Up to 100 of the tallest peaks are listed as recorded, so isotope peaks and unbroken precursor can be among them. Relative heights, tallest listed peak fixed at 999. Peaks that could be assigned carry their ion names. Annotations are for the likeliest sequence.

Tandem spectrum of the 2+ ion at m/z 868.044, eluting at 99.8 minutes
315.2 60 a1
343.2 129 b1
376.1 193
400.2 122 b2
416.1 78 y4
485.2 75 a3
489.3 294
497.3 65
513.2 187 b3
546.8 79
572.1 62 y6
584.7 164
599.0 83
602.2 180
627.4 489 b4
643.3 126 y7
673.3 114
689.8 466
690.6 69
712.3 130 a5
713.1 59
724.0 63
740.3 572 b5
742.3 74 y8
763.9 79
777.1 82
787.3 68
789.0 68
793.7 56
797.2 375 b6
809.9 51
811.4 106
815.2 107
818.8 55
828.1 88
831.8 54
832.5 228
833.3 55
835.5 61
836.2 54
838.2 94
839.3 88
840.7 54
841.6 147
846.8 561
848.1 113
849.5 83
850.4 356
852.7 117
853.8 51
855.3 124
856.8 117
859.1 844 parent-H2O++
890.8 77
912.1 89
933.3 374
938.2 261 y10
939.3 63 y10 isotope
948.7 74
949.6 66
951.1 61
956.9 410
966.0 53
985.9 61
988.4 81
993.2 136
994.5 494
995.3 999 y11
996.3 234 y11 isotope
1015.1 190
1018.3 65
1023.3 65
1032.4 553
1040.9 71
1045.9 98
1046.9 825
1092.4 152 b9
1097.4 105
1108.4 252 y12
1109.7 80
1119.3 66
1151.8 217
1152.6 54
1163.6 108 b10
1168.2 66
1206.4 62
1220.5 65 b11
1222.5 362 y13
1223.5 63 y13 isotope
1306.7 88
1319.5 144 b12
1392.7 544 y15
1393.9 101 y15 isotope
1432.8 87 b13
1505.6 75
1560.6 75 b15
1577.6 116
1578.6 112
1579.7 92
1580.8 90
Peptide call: [+229.1629]-IGLNIGPVVAGVIGAR
Estimated probability: 99%
Modified residues: a TMT 6/10/11-plex tag on the N-terminus; Bonds covered: 13 of 15; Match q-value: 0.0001; Taxon: Mus musculus; Order not fixed by the main ion series: P7-V8, G14-A15

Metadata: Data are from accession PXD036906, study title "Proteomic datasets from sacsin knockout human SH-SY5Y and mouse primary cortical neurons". The sample material stems from Mus musculus. Cleaved with trypsin. Tandem mass spectra were obtained by CID. The fragment scans are low resolution (about ±0.5 m/z).